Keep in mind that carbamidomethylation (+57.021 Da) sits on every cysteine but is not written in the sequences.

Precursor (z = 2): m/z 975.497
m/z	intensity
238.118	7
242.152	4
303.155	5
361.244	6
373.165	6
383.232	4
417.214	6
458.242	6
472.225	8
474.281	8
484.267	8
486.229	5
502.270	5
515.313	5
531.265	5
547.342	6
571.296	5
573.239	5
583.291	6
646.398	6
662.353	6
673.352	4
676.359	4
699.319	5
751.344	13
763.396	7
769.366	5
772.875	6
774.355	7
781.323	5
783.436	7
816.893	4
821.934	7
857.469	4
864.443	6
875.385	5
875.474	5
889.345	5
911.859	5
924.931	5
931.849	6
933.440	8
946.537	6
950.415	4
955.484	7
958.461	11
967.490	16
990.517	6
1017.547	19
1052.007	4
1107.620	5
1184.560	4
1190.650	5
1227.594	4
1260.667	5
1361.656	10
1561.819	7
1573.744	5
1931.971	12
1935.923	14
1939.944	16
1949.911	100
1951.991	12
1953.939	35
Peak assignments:
361.244	y(3)
547.342	y(5)
875.474	y(8)
946.537	y(9)
1017.547	y(10)
1260.667	y(12)
1561.819	y(15)
502.270	b(5)
933.440	b(9)
857.469	y(8)-H2O
484.267	b(5)-H2O
571.296	b(6)-H2O
ID: GMISLSTNEAADNVSVTLK
Match confidence: probable, 90%
Calculated mass: 1948.9776 Da
Intensity explained: 15%
Backbone bonds with an ion: 8 of 18
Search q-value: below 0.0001
Protein: Iron complex outermembrane recepter protein (SAMN05444388_11291, A0A1M5TY00)
Position in protein: 31-49
Neutral mass: 1948.979 Da
Order not fixed by the main ion series: G1-S4, S6-T7, N8-E9, D12-V14, S15-V16, T17-K19

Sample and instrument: This sample is of Flavobacterium johnsoniae origin. The digestion used trypsin. Tandem mass spectra were obtained on timsTOF Pro.